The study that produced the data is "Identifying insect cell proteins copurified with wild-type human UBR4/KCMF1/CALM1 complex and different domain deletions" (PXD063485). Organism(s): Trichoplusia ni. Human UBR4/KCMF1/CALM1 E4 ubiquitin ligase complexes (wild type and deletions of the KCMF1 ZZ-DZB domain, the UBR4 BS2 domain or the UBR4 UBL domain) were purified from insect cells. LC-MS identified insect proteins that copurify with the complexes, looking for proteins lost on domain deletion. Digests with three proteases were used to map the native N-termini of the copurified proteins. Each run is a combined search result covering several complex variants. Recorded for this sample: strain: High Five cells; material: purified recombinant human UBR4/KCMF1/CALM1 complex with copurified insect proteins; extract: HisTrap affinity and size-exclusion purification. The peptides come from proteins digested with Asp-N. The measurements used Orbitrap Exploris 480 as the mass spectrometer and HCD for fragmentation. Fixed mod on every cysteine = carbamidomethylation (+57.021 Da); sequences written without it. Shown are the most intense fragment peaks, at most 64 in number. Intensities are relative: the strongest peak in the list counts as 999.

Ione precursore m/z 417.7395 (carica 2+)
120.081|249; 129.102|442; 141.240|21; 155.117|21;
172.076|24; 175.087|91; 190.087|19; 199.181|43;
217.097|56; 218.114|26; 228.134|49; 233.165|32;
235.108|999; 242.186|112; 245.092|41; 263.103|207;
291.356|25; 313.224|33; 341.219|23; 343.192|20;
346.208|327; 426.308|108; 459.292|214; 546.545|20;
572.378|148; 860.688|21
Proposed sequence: DFLIKAGA, probability 0.99
Modifications: none; Molecular formula: C39H63N9O11; Calculated mass: 833.4647 Da; Precursor mass error: -0.3 ppm; Intensity explained: 73%; Measured neutral mass: 833.464 Da; Order taken from the database: D1-F2, A6-A8
Interpreted peaks: 235.108 [a2] | 346.208 [y4] | 120.081 [imm(F)] | 459.292 [y5] | 263.103 [b2] | 572.378 [y6] | 242.186 [internal IK] | 426.308 [internal LIKA] | 245.092 [b2-18] | 313.224 [internal IKA] | 218.114 [y3]